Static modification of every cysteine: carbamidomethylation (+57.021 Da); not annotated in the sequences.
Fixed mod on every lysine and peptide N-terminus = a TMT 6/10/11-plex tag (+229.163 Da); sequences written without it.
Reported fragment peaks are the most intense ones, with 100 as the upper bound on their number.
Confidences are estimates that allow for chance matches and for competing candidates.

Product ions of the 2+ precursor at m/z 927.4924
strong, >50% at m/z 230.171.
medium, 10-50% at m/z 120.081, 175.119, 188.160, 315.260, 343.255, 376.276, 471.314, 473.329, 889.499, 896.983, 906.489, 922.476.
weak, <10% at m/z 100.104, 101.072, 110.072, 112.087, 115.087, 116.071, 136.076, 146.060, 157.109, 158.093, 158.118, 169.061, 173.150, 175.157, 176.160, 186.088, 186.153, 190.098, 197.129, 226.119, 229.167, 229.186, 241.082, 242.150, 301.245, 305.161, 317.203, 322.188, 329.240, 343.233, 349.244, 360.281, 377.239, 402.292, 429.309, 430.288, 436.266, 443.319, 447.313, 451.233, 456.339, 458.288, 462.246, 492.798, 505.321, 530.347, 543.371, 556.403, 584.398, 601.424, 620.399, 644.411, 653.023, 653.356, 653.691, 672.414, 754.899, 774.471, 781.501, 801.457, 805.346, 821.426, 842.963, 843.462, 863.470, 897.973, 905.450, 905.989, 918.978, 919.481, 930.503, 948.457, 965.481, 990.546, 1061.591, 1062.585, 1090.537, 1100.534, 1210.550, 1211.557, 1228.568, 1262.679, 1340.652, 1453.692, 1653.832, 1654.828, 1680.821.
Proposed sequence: LQIW[+3.9949]DTAGEERFR [strong]
Mods: oxidation to kynurenine on W4
Chemical formula: C79[13C]4H129N22[15N]O25
Matched intensity: 52%
Bond coverage: 9 of 12
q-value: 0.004
Observed mass: 1852.970 Da
What each peak is:
101.072  Q immonium
112.087  R-NH3 immonium
120.081  F immonium
157.109  y1-H2O
158.093  y1-NH3
175.119  y1
230.171  tag ion
305.161  y2-NH3
315.260  a1
322.188  y2
343.255  b1
443.319  a2
471.314  b2
556.403  a3
584.398  b3
774.471  b4
889.499  b5
918.978  precursor-NH3 2+
919.481  precursor-NH3 2+ M+1
948.457  y8-NH3
965.481  y8
990.546  b6
1061.591  b7
1062.585  b7 M+1

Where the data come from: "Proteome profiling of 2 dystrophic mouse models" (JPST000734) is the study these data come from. Sampled organism(s): Mus musculus. Experimental condition: strain: C57BL/6 background; material: tibialis anterior muscle; health: mixed: healthy and Duchenne muscular dystrophy models; multiplexed genotypes: wild type, mdx, mdx52 (3 mice each); fraction: IEF fraction 37. Peptides were produced with trypsin as the protease. Mass spectrometer Q Exactive, fragmentation HCD.